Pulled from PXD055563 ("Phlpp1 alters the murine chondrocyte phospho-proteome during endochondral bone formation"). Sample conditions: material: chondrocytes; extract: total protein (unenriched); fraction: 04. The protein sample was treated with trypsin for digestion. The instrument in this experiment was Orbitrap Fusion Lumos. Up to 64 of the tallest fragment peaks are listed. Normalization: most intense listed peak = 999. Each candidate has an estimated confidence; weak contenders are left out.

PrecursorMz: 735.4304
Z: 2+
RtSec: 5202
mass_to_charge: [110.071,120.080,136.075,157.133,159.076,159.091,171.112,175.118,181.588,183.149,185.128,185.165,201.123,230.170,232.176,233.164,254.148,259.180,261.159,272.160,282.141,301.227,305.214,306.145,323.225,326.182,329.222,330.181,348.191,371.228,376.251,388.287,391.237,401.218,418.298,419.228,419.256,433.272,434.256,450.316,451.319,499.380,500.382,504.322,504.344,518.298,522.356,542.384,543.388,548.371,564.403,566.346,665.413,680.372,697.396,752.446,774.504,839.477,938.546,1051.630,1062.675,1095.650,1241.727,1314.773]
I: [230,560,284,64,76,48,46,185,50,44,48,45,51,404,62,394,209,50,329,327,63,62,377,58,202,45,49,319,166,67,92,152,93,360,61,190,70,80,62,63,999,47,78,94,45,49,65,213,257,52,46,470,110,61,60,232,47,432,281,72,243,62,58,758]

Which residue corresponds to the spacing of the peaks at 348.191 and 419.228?
The gap amounts to 71.037; the matching residue is alanine (A) at residue mass 71.037.

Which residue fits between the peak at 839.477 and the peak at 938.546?
gap=99.069; residue=valine (V); residue mass=99.068

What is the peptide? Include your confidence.
  FLSAIVSSVDK[TMTpro]: 99%

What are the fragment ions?
451.319 -> y1+; 120.080 -> F immonium; 566.346 -> y2+; 839.477 -> y5+; 233.164 -> a2+; 305.214 -> tag ion; 401.218 -> b4-H2O+; 261.159 -> b2+; 272.160 -> int LSA; 330.181 -> b3-H2O+; 938.546 -> y6+; 752.446 -> y4+; 254.148 -> int LSA-H2O; 419.228 -> b4+; 348.191 -> b3+; 665.413 -> y3+; 159.076 -> int SA; 1051.630 -> y7+; 371.228 -> int SAIV; 157.133 -> int AI-CO; 201.123 -> int LS; 185.128 -> int AI

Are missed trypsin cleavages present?
Missed cleavages: none.

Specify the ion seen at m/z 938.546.
m/z 938.546 is assigned as y6+, that is, the last 6 residues (VSSVDK), charge 1+.

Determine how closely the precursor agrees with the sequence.
Referenced to the computed m/z of 735.4304, the error is 0.0 ppm.

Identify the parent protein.
Ras GTPase-activating-like protein IQGAP1 (Iqgap1, Q9JKF1), residues 1145 to 1155.